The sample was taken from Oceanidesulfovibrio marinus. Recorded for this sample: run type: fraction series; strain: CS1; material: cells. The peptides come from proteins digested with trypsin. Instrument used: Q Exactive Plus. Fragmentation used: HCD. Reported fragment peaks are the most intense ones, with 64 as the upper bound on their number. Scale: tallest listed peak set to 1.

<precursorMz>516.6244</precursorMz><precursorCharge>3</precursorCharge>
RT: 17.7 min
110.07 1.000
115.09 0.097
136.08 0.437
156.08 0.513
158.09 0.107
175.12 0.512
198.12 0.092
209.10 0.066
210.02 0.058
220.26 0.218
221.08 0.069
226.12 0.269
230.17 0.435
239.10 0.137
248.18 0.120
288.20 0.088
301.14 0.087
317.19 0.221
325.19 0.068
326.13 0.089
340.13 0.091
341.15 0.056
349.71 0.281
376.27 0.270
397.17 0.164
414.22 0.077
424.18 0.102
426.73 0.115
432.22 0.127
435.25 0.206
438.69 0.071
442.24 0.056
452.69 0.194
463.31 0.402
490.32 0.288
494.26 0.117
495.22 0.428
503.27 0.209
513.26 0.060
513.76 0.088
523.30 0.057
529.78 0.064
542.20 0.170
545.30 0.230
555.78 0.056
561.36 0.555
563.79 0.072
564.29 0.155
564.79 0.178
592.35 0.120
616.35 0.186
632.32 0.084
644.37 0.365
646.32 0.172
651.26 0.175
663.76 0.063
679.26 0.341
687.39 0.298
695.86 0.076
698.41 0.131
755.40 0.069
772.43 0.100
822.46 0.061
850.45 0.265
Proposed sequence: (tmt)-ASDIAYHANK(tmt)
How sure: firm, 99%
From protein: Arginine--tRNA ligase (argS, A0ABX6NAA8); Residues: 316-325; Organism: Oceanidesulfovibrio marinus; Residues the ladder does not order: A1-D3
Identified fragments:
110.07 1.000 "immonium H"
115.09 0.097 "n/a"
136.08 0.437 "immonium Y"
156.08 0.513 "n/a"
158.09 0.107 "n/a"
175.12 0.512 "n/a"
198.12 0.092 "n/a"
209.10 0.066 "n/a"
210.02 0.058 "n/a"
220.26 0.218 "n/a"
221.08 0.069 "n/a"
226.12 0.269 "n/a"
230.17 0.435 "tag ion"
239.10 0.137 "n/a"
248.18 0.120 "n/a"
288.20 0.088 "n/a"
301.14 0.087 "n/a"
317.19 0.221 "n/a"
325.19 0.068 "n/a"
326.13 0.089 "n/a"
340.13 0.091 "n/a"
341.15 0.056 "n/a"
349.71 0.281 "y4(2+)"
376.27 0.270 "y1"
397.17 0.164 "n/a"
414.22 0.077 "n/a"
424.18 0.102 "n/a"
426.73 0.115 "n/a"
432.22 0.127 "n/a"
435.25 0.206 "n/a"
438.69 0.071 "n/a"
442.24 0.056 "n/a"
452.69 0.194 "n/a"
463.31 0.402 "n/a"
490.32 0.288 "y2"
494.26 0.117 "b7(2+)"
495.22 0.428 "n/a"
503.27 0.209 "b3"
513.26 0.060 "n/a"
513.76 0.088 "n/a"
523.30 0.057 "y7(2+)"
529.78 0.064 "b8(2+)"
542.20 0.170 "n/a"
545.30 0.230 "n/a"
555.78 0.056 "n/a"
561.36 0.555 "y3"
563.79 0.072 "n/a"
564.29 0.155 "n/a"
564.79 0.178 "n/a"
592.35 0.120 "n/a"
616.35 0.186 "b4"
632.32 0.084 "n/a"
644.37 0.365 "n/a"
646.32 0.172 "n/a"
651.26 0.175 "n/a"
663.76 0.063 "n/a"
679.26 0.341 "n/a"
687.39 0.298 "b5"
695.86 0.076 "n/a"
698.41 0.131 "y4"
755.40 0.069 "n/a"
772.43 0.100 "n/a"
822.46 0.061 "a6"
850.45 0.265 "b6"